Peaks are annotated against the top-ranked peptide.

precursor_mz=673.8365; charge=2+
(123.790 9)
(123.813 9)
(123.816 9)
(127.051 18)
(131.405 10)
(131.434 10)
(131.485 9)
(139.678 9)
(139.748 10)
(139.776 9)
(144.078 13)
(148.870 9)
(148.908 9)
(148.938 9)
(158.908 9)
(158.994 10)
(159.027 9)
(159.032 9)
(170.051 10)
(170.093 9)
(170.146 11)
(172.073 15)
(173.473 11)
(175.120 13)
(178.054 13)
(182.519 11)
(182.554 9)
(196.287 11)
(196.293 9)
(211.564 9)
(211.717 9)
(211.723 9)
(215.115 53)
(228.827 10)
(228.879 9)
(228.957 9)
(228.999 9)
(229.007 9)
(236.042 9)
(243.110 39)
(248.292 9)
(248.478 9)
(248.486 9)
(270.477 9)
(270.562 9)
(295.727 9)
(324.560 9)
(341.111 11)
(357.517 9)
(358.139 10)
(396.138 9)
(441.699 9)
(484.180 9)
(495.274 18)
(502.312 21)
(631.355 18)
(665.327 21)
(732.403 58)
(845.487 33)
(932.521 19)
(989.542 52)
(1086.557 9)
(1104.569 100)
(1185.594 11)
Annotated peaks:
mz,ion
175.120,y(1) +R
502.312,y(4) +AQK
631.355,y(5) +E
732.403,y(6) +T
845.487,y(7) +L
932.521,y(8) +S
989.542,y(9) +G
495.274,y(9)^2
1104.569,y(10) +D
172.073,b(1) +(+57.02)-N
243.110,b(2) +A
358.139,b(3) +D
1086.557,y(10)-H2O
341.111,b(3)-NH3
484.180,b(5)-H2O
144.078,a(1)
215.115,a(2)
665.327,prec-NH3^2
Plausible peptides:
* (+57.02)-NADGSLTEAQKR, 80%
Observed mass: 1345.658 Da

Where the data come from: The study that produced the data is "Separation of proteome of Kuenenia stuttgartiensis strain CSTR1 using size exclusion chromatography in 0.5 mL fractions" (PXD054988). Derived from Candidatus Kuenenia stuttgartensis. Recorded for this sample: run type: fraction series; strain: CSTR1; material: cell extract; extract: size exclusion fraction F17 (0.5 mL); fraction: F17. Enzyme: trypsin. Fragmentation: HCD; instrument: Orbitrap Fusion.